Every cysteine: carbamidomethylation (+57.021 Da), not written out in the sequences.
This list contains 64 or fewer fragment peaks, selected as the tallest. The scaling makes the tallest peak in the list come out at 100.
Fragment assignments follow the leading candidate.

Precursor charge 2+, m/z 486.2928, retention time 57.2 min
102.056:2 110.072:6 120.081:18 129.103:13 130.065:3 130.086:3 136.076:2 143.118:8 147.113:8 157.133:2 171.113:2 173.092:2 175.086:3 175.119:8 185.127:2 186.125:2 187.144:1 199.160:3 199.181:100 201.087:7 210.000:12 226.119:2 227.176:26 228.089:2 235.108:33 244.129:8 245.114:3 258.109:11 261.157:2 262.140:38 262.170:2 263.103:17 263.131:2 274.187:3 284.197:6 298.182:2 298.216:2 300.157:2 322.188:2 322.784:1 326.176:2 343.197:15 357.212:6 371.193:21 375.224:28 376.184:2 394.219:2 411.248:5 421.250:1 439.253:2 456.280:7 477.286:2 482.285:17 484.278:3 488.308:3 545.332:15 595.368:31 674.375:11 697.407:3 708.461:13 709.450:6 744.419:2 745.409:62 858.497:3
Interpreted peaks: 102.056 immonium E, 129.103 y(1)-18, 130.086 y(1)-17, 143.118 GI-28 internal, 147.113 y(1), 157.133 IA-28 internal, 171.113 GI internal, 173.092 AE-28 internal, 185.127 IA internal, 199.181 a(2), 201.087 AE internal, 227.176 b(2), 244.129 y(2)-18, 245.114 y(2)-17, 258.109 AEG internal, 262.140 y(2), 284.197 GIL internal, 298.216 b(3), 300.157 EGI internal, 357.212 y(3)-18, 371.193 IAEG internal, 375.224 y(3), 456.280 a(5), 477.286 prec-18^2, 484.278 b(5), 488.308 y(4), 545.332 y(5), 674.375 y(6), 745.409 y(7), 858.497 y(8)
Peptide call: LIAEGILN[Deamidated]K
Est. probability: 99%
Lower-ranked matches: none
Mods: deamidation on N8 | Molecular formula: C44H78N10O14 | Monoisotopic mass: 970.5699 Da | Intensity explained: 64% | Bonds covered: 8 of 8 | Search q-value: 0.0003 | Protein match: Phage-related cell wall hydrolase (Endolysin) (CD630_18980, Q187L1) | Residues: 163-171 | Taxon: Clostridioides difficile | Order not shown by the fragments: none

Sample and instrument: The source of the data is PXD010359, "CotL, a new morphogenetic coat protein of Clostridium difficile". The sample analysed here came from Clostridioides difficile 630. The sample: strain: 630; material: spores; extract: total spore proteins, urea 8 M. Peptides were produced with trypsin as the protease. Spectra from Q Exactive HF, fragmentation method HCD.